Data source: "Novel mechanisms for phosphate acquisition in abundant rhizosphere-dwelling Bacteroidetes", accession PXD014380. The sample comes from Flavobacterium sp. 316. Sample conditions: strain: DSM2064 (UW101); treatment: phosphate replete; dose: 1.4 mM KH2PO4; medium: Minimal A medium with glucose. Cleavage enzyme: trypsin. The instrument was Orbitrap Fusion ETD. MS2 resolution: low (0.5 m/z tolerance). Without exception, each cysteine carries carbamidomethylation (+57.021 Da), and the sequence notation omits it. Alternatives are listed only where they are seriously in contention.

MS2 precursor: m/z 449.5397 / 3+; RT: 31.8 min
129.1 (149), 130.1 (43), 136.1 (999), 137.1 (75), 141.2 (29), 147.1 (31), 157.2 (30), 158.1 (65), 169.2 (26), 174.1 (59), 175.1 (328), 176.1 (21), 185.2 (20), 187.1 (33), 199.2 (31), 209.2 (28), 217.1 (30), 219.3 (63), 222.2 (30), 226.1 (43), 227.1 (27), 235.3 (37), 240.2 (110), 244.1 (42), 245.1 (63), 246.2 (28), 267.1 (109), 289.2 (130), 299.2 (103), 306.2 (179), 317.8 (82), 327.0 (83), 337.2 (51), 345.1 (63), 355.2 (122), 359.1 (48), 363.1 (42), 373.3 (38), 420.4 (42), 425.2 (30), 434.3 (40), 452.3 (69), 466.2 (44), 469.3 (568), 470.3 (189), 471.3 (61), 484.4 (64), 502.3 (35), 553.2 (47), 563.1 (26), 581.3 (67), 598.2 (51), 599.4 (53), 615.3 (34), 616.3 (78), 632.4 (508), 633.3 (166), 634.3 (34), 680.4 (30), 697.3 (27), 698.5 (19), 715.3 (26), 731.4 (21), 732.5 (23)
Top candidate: EKDENVYYMR
Reliability: very high
Not ruled out: n/a
Modifications: none
Molecular formula: C58H87N15O20S
Precursor mass error: +0.0 ppm
Intensity explained: 61%
Bond coverage: 7 of 9
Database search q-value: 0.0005
Neutral mass: 1345.597 Da
Residues whose order the peaks leave open: E1-D3
Marked peaks:
129.1 149 unknown
130.1 43 unknown
136.1 999 immonium Y
137.1 75 unknown
141.2 29 unknown
147.1 31 unknown
157.2 30 y1-H2O
158.1 65 unknown
169.2 26 unknown
174.1 59 unknown
175.1 328 y1
176.1 21 unknown
185.2 20 unknown
187.1 33 unknown
199.2 31 unknown
209.2 28 unknown
217.1 30 unknown
219.3 63 unknown
222.2 30 unknown
226.1 43 unknown
227.1 27 unknown
235.3 37 unknown
240.2 110 b2-H2O
244.1 42 unknown
245.1 63 unknown
246.2 28 unknown
267.1 109 unknown
289.2 130 y2-NH3
299.2 103 unknown
306.2 179 y2
317.8 82 unknown
327.0 83 unknown
337.2 51 unknown
345.1 63 unknown
355.2 122 b3-H2O
359.1 48 unknown
363.1 42 unknown
373.3 38 b3
420.4 42 unknown
425.2 30 unknown
434.3 40 unknown
452.3 69 unknown
466.2 44 unknown
469.3 568 y3
470.3 189 y3 iso1
471.3 61 unknown
484.4 64 unknown
502.3 35 b4
553.2 47 unknown
563.1 26 unknown
581.3 67 unknown
598.2 51 unknown
599.4 53 unknown
615.3 34 y4-NH3
616.3 78 b5
632.4 508 y4
633.3 166 y4 iso1
634.3 34 unknown
680.4 30 unknown
697.3 27 unknown
698.5 19 unknown
715.3 26 b6
731.4 21 y5
732.5 23 unknown